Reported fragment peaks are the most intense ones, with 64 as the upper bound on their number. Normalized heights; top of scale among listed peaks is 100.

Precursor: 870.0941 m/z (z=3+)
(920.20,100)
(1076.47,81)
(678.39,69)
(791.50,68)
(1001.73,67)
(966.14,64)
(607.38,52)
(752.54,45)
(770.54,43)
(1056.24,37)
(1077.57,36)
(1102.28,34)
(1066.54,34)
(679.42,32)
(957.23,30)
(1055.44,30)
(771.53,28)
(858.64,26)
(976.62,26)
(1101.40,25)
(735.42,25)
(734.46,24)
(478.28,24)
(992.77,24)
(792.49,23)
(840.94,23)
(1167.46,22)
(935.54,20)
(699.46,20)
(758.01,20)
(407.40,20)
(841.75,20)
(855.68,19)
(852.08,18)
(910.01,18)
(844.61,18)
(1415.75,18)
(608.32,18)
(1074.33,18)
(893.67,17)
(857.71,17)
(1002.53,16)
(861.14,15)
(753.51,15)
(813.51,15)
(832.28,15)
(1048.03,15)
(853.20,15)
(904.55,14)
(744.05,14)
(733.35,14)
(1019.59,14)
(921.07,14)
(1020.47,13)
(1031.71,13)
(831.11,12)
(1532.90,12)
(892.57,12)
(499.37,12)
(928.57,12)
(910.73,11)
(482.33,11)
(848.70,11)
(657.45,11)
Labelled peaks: y3+ +MEK (407.40) | y4+ +A (478.28) | y5+ +E (607.38) | y6+ +A (678.39) | y7+ +I (791.50) | y8+ +I (904.55) | y9+ +D (1019.59) | y10+ +G (1076.47) | y16++ (840.94) | y18++ +SA (920.20) | y19++ +I (976.62) | y21++ +GT (1055.44) | b5+ (499.37) | b7+ +GT (657.45) | b8+ +I (770.54) | b10+ +SA (928.57) | b16+ (1532.90) | b20++ (966.14) | b21++ +A (1001.73) | b24++ +EAM (1167.46) | b5-NH3+ (482.33) | b8-H2O+ (752.54) | b15-H2O+ (1415.75) | b16-H2O++ (758.01) | b20-H2O++ (957.23) | b21-H2O++ (992.77) | y5+ iso1 (608.32) | y6+ iso1 (679.42) | b8+ iso1 (771.53) | y7+ iso1 (792.49) | y10+ iso1 (1077.57)
ID: SIAQVGTISAN[+0.9840]SDTSVGDIIAEAMEK
Confidence: 90%
Bond coverage: 13 of 25
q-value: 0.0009
Measured neutral mass: 2607.260 Da

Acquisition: The study's record names Bathymodiolus thermophilus and Bathymodiolus azoricus. Sample conditions: material: gill tissue. Proteins were cut into peptides with trypsin. The fragment scans are low resolution (about ±0.5 m/z).